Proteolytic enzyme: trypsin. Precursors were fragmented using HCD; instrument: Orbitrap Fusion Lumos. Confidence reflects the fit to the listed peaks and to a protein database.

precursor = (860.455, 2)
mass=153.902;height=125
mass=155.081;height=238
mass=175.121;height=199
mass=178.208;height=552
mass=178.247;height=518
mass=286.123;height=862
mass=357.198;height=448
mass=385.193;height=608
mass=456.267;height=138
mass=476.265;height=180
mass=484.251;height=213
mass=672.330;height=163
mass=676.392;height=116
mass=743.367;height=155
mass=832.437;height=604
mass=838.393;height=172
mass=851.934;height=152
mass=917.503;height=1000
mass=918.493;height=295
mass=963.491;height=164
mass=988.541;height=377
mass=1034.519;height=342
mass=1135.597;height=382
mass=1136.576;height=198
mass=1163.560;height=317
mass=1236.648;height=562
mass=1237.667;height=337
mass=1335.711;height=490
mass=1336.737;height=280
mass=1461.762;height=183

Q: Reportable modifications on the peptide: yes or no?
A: No modifications to list.

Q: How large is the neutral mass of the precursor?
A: Taking the proton mass 1.00728 off the m/z and then multiplying by 2 gives 1718.895 Da.

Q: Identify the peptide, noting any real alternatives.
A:
1. PGMVVTFAPSGLSTEVK [very high, 99%]

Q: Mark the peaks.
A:
155.081 b2
286.123 b3
357.198 a4
385.193 b4
456.267 a5
476.265 y4
484.251 b5
676.392 y6
851.934 p-NH3 2+
917.503 y9
988.541 y10
1135.597 y11
1236.648 y12
1335.711 y13

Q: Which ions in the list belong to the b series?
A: b2, b3, b4 and b5.

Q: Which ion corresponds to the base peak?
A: m/z 917.503 = y9; the last 9 residues (PSGLSTEVK), charge 1+.

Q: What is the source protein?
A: Elongation factor 1-alpha (Q8LPC4, Pyropia yezoensis), residues 266 to 282.

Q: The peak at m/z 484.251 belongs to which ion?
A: m/z 484.251 represents b5, namely the first 5 residues (PGMVV), charge 1+.